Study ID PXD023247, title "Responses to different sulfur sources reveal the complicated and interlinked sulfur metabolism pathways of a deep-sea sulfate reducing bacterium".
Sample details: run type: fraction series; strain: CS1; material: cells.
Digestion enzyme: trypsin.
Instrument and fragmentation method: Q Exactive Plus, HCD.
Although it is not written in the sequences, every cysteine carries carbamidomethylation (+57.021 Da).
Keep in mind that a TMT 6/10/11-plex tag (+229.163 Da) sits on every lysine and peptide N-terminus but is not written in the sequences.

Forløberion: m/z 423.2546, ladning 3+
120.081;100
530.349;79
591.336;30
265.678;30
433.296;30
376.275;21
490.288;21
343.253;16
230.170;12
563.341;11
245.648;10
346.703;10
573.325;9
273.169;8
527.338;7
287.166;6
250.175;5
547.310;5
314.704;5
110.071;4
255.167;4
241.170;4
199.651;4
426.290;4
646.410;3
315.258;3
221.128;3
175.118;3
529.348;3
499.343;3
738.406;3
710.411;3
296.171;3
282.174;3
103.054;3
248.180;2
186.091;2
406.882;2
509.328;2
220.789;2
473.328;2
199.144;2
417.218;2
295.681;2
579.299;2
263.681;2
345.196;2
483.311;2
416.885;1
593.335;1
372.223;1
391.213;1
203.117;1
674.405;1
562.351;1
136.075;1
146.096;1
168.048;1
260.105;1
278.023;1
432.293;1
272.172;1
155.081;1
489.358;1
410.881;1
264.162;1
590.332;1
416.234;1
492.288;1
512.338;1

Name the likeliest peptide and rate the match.
* IM[+15.9949]TFPGK (confident)

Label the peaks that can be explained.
{"120.081": "imm. F", "155.081": "PG internal", "230.170": "whole tag", "265.678": "y3++", "315.258": "a1", "343.253": "b1", "376.275": "y1", "426.290": "b2-CH4SO", "433.296": "y2", "490.288": "b2", "512.338": "y3-H2O", "527.338": "b3-CH4SO", "530.349": "y3", "563.341": "a3", "573.325": "b3-H2O", "591.336": "b3", "674.405": "b4-CH4SO", "710.411": "a4", "738.406": "b4"}

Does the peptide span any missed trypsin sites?
The peptide contains none.

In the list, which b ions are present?
b1, b2, b3 and b4.